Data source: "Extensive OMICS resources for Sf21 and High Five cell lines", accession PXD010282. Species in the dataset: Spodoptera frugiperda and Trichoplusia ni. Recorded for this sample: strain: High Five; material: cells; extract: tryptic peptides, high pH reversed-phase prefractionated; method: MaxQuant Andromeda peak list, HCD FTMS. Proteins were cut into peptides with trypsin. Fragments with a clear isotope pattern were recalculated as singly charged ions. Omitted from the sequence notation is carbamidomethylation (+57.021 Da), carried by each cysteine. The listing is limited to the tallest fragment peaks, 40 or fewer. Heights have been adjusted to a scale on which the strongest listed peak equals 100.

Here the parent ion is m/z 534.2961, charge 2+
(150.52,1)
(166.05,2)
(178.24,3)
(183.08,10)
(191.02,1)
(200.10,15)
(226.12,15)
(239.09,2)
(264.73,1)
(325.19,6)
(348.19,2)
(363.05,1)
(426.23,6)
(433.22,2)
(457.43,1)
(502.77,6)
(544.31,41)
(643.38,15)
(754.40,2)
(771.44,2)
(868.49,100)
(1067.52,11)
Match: AQPQVPVNSK
How sure: 99%
Lower-ranked matches: none
Chemical formula: C46H78N14O15 | Precursor error: +0.5 ppm | Explained intensity: 87% | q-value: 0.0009 | Observed mass: 1066.578 Da
Labelled peaks:
y3 348.19
y5 544.31
y6 643.38
y7 771.44
y8 868.49
b2 200.10
y7-17 754.40
y8-17^2+ 426.23
b2-17 183.08
QP internal 226.12
PQV internal 325.19